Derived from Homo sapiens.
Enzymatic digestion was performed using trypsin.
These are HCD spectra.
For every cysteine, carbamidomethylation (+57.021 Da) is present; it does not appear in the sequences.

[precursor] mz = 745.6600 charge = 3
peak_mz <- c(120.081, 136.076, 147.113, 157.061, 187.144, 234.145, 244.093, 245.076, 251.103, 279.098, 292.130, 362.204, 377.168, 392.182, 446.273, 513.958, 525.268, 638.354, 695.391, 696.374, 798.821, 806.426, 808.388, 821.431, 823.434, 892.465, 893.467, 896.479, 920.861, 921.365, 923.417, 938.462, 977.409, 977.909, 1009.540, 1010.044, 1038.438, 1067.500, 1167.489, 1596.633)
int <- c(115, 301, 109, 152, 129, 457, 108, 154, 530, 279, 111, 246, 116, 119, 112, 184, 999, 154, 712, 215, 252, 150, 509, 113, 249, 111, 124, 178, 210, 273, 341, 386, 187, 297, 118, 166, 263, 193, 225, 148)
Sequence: [+42.0106]-DYLDFLDDEEDQGIYQSK (0.90)
Mods: acetylation on the N-terminus
Elemental formula: C98H139N21O39
Precursor error: +1.9 ppm
Intensity explained: 34%
Bond coverage: 8 of 17
Order not shown by the fragments: D1-E9, Q12-G13
Assignments:
525.268: y(4)
234.145: y(2)
938.462: y(8)
136.076: Y immonium
823.434: y(7)
362.204: y(3)
1067.500: y(9)
638.354: y(5)
392.182: int YLD
120.081: F immonium
147.113: y(1)